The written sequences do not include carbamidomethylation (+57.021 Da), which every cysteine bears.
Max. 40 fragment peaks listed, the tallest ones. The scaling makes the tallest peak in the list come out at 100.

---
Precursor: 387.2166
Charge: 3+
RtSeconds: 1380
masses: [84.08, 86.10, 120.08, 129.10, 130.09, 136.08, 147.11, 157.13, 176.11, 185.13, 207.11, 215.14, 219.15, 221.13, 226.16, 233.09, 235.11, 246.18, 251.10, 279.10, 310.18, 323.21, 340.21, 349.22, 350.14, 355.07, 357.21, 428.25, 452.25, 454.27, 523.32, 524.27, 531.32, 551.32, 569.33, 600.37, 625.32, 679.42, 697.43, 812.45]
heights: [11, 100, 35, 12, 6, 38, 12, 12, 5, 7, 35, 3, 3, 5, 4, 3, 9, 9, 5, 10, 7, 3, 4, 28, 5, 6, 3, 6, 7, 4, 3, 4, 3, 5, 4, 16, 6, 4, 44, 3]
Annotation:
84.08  imm(K-NH3)
86.10  imm(L/I)
129.10  y(1)-H2O
130.09  y(1)-NH3
136.08  imm(Y)
147.11  y(1)
157.13  a(2)
185.13  b(2)
207.11  int. AY-CO
226.16  int. PK
235.11  int. AY
246.18  y(2)
251.10  int. YD-CO
279.10  int. YD
323.21  int. PPK
340.21  y(6)-H2O++
349.22  y(6)++
350.14  int. AYD
357.21  y(3)-H2O
452.25  int. PPKE
454.27  int. PKEV
551.32  int. PPKEV
600.37  y(5)
679.42  y(6)-H2O
697.43  y(6)
812.45  y(7)
Putative peptide: IAYDPPKEVK 0.99
Mods: none
Precursor error: -0.4 ppm
Protein match: quinol--cytochrome-c reductase (FUG_LOCUS145488, A0A4E9DXK9)
Location: 349-358
Precursor neutral mass: 1158.628 Da
Order not shown by the fragments: I1-A2, P6-E8

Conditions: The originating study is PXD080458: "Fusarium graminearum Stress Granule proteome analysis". Species: Fusarium graminearum. Recorded for this sample: extract: stress granule-enriched fraction. The proteins underwent trypsin digestion. Instrument = Q Exactive.